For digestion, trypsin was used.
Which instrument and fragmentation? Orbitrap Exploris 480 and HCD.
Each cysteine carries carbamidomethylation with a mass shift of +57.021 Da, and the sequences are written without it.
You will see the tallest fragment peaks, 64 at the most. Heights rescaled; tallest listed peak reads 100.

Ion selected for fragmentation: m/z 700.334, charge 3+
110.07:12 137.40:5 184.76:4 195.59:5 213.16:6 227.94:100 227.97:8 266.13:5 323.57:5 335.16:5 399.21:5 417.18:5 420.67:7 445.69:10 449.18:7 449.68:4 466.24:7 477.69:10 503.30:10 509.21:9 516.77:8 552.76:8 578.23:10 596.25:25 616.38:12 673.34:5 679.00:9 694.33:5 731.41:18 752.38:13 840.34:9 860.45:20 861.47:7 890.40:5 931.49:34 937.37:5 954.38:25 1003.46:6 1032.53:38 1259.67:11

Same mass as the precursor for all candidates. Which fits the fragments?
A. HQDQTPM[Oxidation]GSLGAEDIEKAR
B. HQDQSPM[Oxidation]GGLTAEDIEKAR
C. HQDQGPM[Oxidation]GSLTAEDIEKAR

B, peptide HQDQSPM[Oxidation]GGLTAEDIEKAR.

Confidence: 98%
Peaks accounted for: 110.07 is imm. H | 266.13 is b2 | 420.67 is b7++ | 449.18 is b8++ | 466.24 is y8++ | 477.69 is b9++ | 503.30 is y4 | 509.21 is b4 | 516.77 is y9++ | 578.23 is b5-H2O | 596.25 is b5 | 616.38 is y5 | 694.33 is parent-H2O+++ | 731.41 is y6 | 752.38 is y14++ | 840.34 is b7 | 860.45 is y7 | 931.49 is y8 | 954.38 is b9 | 1003.46 is b10-CH4SO | 1032.53 is y9 | 1259.67 is y12